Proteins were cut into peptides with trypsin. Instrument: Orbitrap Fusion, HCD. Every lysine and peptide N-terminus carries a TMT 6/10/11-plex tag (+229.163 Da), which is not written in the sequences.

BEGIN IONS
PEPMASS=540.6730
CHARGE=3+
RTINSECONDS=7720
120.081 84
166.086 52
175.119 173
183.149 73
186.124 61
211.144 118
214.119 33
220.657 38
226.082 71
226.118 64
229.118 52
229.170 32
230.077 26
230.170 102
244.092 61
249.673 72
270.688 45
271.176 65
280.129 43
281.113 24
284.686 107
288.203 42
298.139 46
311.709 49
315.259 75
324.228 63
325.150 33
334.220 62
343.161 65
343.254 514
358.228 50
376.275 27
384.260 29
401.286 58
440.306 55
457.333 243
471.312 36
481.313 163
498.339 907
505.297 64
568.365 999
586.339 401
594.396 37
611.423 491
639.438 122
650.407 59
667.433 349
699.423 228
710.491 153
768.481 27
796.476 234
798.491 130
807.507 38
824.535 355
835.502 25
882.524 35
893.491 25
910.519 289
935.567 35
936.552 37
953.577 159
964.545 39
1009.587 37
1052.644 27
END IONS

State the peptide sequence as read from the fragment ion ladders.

The precursor m/z of 540.6730 at charge 3+ translates to a neutral mass of 1618.997 Da.

Starting from water plus a proton (19.018), the y series reads from the C-terminus:
y1 175.119: +156.101 = R
y2 288.203: +113.084 = L/I
y3 401.286: +113.083 = L/I
y4 498.339: +97.053 = P
y5 611.423: +113.084 = L/I
y6 710.491: +99.068 = V
y7 824.535: +114.044 = N
y8 953.577: +129.042 = E
y9 1052.644: +99.067 = V
From: last y ion; to: whole peptide (MH+); difference: 567.36 = a gap of unknown composition

b ladder as read from the N-terminus, with a proton (1.007) as the base:
b1 343.254: +342.247 = L/I with the terminal +229.16
b2 440.306: +97.052 = P
b3 568.365: +128.059 = Q
b4 667.433: +99.068 = V
b5 796.476: +129.043 = E
b6 910.519: +114.043 = N
b7 1009.587: +99.068 = V

For the matched peptide, LPQVENVLPLLR, the calculated mass is 1618.997 Da. Telling L from I takes more than these masses.

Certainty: secure, 99%
Peak labels: 568.37 b3, 498.34 y4, 343.25 b1, 611.42 y5, 824.54 y7, 667.43 b4, 910.52 b6, 796.48 b5, 175.12 y1, 481.31 y4-NH3, 953.58 y8, 710.49 y6, 639.44 a4, 211.14 internal LP, 230.17 cleaved tag, 315.26 a1, 183.15 internal LP-CO, 249.67 y4²⁺, 226.08 internal EN-H2O, 343.16 internal VEN, 271.18 y2-NH3, 226.12 internal PQ, 324.23 internal LPL, 186.12 internal NV-CO, 244.09 internal EN, 650.41 b4-NH3, 401.29 y3, 440.31 b2, 229.12 internal VE, 288.20 y2, 807.51 y7-NH3, 1009.59 b7, 936.55 y8-NH3, 594.40 y5-NH3, 882.52 a6, 935.57 y8-H2O, 214.12 internal NV, 325.15 internal VEN-H2O, 384.26 y3-NH3, 1052.64 y9, 768.48 a5, 893.49 b6-NH3